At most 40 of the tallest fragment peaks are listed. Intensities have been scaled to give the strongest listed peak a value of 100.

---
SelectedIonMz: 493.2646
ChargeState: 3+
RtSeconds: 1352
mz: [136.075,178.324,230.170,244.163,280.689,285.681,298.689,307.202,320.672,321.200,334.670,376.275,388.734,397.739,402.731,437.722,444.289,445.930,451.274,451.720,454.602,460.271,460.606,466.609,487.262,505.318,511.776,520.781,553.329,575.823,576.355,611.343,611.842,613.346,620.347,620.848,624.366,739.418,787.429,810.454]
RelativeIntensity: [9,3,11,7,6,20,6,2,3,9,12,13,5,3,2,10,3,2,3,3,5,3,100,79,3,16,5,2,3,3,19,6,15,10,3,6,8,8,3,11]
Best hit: [TMT6plex]-TRT[Phospho]AYAEK[TMT6plex] (confidence 0.85); or [TMT6plex]-T[Phospho]RTAYAEK[TMT6plex] (confidence 0.10)
Chemical formula: C56[13C]8H107N14[15N]2O21P; Explained intensity: 55%; Backbone bonds with an ion: 6 of 7; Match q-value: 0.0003; Protein match: Glycerol-3-phosphate phosphatase (Pgp, Q8CHP8); Location: 73-80
Explained peaks, taking the likeliest candidate: 460.606 (p-H3PO4^3), 285.681 (b3-H3PO4^2), 576.355 (y3), 505.318 (y2), 376.275 (y1), 334.670 (b3^2), 230.170 (whole tag), 810.454 (y5), 136.075 (immonium Y), 321.200 (b4-H3PO4^2), 739.418 (y4), 244.163 (b2^2), 451.720 (b5^2), 487.262 (p-H2O^3), 402.731 (b5-H3PO4^2)

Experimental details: Sample origin: Mus musculus. Sample details: strain: C57BL/6J; material: quadriceps muscle; extract: TiO2 phosphopeptide enrichment (acetyl-lysine flow-through); sex: female; mixed groups: young, aged, aged + Corylin, pooled reference. For digestion, trypsin was used. The spectra were recorded on Orbitrap Fusion Lumos.